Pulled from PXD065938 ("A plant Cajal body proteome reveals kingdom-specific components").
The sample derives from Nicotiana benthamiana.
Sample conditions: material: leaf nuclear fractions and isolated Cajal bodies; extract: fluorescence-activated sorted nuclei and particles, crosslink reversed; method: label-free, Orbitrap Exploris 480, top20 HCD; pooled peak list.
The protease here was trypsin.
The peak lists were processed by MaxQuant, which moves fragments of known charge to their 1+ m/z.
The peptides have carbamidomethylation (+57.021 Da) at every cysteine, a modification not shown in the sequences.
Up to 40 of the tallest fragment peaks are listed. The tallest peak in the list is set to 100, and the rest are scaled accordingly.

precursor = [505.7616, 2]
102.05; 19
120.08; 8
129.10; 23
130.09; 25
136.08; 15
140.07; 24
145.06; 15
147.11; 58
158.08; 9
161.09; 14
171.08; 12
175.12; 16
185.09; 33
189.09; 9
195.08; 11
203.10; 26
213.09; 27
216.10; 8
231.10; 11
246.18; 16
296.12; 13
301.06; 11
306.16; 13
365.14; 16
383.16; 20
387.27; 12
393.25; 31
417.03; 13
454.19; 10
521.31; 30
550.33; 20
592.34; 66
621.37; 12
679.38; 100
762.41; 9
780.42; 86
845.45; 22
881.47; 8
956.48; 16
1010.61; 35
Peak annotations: 147.11 y1 +K, 246.18 y2 +V, 393.25 y3 +F, 521.31 y4 +Q, 592.34 y5 +A, 679.38 y6 +S, 780.42 y7 +T, 881.47 y8 +T, 231.10 b2 +ET, 129.10 y1-H2O, 130.09 y1-NH3, 762.41 y7-H2O, 213.09 b2-H2O, 102.05 a1, 203.10 a2, 161.09 int TS-CO, 171.08 int TS-H2O, 189.09 int TS, 120.08 F immonium
Possible sequences:
#1 ETTSAQFVK (prob. 99%)
PTMs: none
Formula: C44H71N11O16
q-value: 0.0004
Stretches of unproven order: none